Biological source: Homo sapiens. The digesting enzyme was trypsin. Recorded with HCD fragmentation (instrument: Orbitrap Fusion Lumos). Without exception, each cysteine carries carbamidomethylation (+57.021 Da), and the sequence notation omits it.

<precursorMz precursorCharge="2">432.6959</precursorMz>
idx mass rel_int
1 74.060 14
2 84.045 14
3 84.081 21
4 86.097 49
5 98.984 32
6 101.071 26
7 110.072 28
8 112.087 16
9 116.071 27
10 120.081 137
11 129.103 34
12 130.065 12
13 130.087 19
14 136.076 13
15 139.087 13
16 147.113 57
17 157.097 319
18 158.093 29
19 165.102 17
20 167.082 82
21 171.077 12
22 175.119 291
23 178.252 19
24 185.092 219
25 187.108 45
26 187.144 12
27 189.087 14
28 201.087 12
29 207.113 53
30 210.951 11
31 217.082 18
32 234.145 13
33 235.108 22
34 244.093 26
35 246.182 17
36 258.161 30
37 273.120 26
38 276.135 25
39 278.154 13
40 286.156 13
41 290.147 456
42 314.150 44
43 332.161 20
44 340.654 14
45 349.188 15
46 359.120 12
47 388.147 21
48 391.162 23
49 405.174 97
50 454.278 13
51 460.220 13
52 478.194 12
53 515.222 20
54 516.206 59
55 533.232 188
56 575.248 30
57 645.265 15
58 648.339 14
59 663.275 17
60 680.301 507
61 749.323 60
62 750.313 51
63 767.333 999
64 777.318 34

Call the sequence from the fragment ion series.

A precursor at m/z 432.6959 with charge 2+ means a neutral mass of 863.377 Da.

y series (read from the C-terminus; start 19.018, water plus a proton):
y1 175.119: +156.101 = R
y2 290.147: +115.028 = D
y3 405.174: +115.027 = D
y4 533.232: +128.058 = Q
y5 680.301: +147.069 = F
y6 767.333: +87.032 = S
Gap between the last y ion and the whole peptide (MH+): 97.05 = P

We read the b series from the N-terminus, starting from a proton (1.007):
b2 185.092: +184.085 = possibly P + S
b3 332.161: +147.069 = F
b4 460.220: +128.059 = Q
b5 575.248: +115.028 = D
Subtracting water and the last b ion from MH+: 271.13 = possibly D + R

PSFQDDR, calculated mass 863.377 Da, is the peptide that was matched.

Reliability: 99%
What each peak is: 767.333 [y6]; 680.301 [y5]; 290.147 [y2]; 157.097 [a2]; 175.119 [y1]; 185.092 [b2]; 533.232 [y4]; 120.081 [Imm-F]; 405.174 [y3]; 167.082 [b2-H2O]; 749.323 [y6-H2O]; 516.206 [y4-NH3]; 207.113 [internal SF-CO]; 750.313 [y6-NH3]; 314.150 [b3-H2O]; 575.248 [b5]; 158.093 [y1-NH3]; 244.093 [internal QD]; 101.071 [Imm-Q]; 273.120 [y2-NH3]; 276.135 [internal FQ]; 391.162 [internal FQD]; 235.108 [internal SF]; 388.147 [y3-NH3]; 515.222 [y4-H2O]; 332.161 [b3]; 663.275 [y5-NH3]; 112.087 [Imm-R-NH3]; 84.045 [Imm-Q-NH3]; 340.654 [y5++]; 460.220 [b4]; 478.194 [internal SFQD]; 359.120 [internal QDD]